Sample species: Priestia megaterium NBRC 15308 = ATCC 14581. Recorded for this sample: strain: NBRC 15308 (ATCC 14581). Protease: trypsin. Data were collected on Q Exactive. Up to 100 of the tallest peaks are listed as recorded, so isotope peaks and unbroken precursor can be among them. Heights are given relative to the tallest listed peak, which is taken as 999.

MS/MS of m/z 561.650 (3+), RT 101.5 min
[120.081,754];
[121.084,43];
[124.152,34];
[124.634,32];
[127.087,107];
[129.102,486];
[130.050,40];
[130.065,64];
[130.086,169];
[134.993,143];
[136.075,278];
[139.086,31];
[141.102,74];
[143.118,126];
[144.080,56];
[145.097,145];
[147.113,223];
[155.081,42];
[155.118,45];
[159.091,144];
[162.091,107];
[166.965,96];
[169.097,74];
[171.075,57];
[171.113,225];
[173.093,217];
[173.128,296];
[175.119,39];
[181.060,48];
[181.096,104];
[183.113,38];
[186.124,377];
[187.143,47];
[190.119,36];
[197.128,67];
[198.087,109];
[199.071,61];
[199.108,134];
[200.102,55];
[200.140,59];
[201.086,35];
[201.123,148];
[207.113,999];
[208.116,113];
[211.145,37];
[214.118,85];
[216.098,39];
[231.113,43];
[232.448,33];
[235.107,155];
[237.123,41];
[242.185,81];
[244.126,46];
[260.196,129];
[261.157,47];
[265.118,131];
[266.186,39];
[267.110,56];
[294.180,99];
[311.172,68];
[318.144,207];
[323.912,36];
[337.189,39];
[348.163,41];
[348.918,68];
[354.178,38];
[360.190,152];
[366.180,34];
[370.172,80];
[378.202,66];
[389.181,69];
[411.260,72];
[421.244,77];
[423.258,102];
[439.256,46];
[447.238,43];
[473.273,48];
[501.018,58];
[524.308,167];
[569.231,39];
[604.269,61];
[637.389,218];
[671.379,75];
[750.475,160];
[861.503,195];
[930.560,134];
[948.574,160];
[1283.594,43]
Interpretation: SFTAQSLPTILTYLK, 0.99
Theoretical neutral mass: 1681.9291 Da; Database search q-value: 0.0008; Protein: Polysaccharide deacetylase family protein (BG04_4289, A0A0B6AP27); Location: 254-268; Species: Priestia megaterium; Stretches of unproven order: S1-F2, T3-L7, P8-T9
Peaks accounted for: imm F at 120.081; imm F iso1 at 121.084; y1-H2O at 129.102; y1-NH3 at 130.086; imm Y at 136.075; y1 at 147.113; a2 at 207.113; a2 iso1 at 208.116; b2 at 235.107; y2-H2O at 242.185; y2 at 260.196; b3-H2O at 318.144; int(LTY-H2O) at 360.190; int(LTY) at 378.202; b4-H2O at 389.181; y3 at 423.258; y4 at 524.308; b6-H2O at 604.269; y5 at 637.389; y6 at 750.475; y8-H2O at 930.560; y8 at 948.574